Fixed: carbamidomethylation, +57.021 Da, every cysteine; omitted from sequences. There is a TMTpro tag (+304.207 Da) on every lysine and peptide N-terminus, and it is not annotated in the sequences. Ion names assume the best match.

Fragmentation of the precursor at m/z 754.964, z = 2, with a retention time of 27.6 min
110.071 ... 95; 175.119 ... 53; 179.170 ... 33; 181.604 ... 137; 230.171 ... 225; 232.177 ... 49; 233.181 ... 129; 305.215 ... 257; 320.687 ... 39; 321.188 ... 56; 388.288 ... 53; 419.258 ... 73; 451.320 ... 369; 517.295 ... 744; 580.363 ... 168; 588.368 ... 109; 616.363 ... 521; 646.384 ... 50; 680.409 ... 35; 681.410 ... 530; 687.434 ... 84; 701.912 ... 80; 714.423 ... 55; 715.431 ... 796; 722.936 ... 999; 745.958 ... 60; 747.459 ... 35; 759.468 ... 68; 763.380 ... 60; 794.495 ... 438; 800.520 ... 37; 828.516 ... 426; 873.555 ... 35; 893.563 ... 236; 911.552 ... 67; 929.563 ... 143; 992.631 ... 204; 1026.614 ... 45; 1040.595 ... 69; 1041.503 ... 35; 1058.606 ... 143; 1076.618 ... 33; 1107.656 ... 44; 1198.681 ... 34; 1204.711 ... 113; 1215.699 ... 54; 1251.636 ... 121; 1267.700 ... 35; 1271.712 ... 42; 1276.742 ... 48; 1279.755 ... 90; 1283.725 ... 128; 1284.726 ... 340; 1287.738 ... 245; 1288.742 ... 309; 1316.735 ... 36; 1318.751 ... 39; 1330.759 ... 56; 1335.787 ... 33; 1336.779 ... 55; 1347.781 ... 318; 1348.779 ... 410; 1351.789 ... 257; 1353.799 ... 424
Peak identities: 451.320: y1 +K, 580.363: y2 +E, 681.410: y3 +T, 794.495: y4 +I, 893.563: y5 +V, 992.631: y6 +V, 1107.656: y7 +D, 517.295: b2 +PD, 616.363: b3 +V, 715.431: b4 +V, 828.516: b5 +I, 929.563: b6 +T, 1058.606: b7 +E, 911.552: b6-H2O, 1040.595: b7-H2O, 588.368: a3, 687.434: a4, 800.520: a5, 745.958: precursor-H2O 2+, 305.215: cleaved tag
Proposed peptides:
- PDVVITEK (confidence 0.99)
PTMs: only the fixed ones; Monoisotopic mass: 1507.9107 Da; Matched intensity: 49%; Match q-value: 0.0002; Protein: T-complex protein 1 subunit gamma (Cct3, P80318); Position in protein: 287-294; Neutral mass: 1507.913 Da; Stretches of unproven order: none

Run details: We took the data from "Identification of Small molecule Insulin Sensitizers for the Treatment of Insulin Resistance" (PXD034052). The sample was taken from Mus musculus. Conditions of this sample: multiplex: pooled TMTpro-16plex channels of mixed experimental conditions. Proteins were cut into peptides with trypsin. MS2 spectra: HCD, acquired on Orbitrap Eclipse.